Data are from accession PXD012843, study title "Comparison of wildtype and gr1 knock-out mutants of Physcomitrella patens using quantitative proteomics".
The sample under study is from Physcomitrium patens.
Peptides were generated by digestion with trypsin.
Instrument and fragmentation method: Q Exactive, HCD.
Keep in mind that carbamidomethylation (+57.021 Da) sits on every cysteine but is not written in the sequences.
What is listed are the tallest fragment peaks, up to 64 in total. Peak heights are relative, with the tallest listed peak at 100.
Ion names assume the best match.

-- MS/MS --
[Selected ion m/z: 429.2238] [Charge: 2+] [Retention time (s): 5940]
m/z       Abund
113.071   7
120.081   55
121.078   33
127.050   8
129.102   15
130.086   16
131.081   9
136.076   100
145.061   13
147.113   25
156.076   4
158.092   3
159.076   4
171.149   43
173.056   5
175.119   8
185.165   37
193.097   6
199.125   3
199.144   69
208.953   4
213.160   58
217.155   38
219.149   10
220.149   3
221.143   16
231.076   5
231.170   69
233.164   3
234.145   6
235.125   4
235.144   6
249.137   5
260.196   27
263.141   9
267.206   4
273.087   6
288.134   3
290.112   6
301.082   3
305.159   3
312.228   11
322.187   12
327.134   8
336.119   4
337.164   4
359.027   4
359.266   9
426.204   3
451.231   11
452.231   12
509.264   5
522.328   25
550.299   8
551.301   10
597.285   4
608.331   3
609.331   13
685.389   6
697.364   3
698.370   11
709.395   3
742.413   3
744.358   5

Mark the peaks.
mz,ion
147.113,y1 +K
260.196,y2 +L
359.266,y3 +V
522.328,y4 +Y
685.389,y5 +Y
742.413,y6 +G
173.056,b2 +DG
336.119,b3 +Y
129.102,y1-18
130.086,y1-17
145.061,a2
426.204,YYV internal
136.076,immonium Y

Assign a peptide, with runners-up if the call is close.
DGYYVLK - very strong